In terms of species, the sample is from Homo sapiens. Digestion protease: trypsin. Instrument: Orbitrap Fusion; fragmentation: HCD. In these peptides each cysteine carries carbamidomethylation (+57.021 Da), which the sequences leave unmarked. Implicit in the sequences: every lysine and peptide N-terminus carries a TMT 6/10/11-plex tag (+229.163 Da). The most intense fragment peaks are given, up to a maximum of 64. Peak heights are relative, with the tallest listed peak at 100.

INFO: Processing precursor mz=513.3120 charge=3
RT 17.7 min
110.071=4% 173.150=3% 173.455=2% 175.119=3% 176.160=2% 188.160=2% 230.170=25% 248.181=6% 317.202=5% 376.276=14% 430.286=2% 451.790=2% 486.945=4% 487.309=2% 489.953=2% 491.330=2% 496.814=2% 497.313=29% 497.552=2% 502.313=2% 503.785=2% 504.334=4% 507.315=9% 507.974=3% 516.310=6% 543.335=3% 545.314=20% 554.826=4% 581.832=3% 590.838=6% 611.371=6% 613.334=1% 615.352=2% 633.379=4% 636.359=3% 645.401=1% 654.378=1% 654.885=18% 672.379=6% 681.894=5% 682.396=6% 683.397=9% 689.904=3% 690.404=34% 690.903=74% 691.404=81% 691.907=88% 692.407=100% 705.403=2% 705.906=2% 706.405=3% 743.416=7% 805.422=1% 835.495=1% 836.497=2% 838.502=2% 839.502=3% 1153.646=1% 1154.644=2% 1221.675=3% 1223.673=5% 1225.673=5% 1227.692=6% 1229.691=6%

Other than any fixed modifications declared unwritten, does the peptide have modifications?
No.

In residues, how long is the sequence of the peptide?
Residues: 7.

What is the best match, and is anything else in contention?
SLDKEMK, 99%

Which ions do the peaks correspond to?
- 230.170: tag ion
- 317.202: b1
- 376.276: y1
- 430.286: b2
- 451.790: b4(2+)
- 497.313: y4(2+)
- 507.315: y2
- 516.310: b5(2+)
- 545.314: b3
- 554.826: y5(2+)
- 581.832: b6(2+)
- 611.371: y6(2+)
- 636.359: y3

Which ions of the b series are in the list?
b1, b2, b3, b4, b5 and b6.

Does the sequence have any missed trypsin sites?
1, C-terminal to K4.

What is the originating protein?
Dynein axonemal heavy chain 17 (DNAH17, Q9UFH2), residues 1322 to 1328.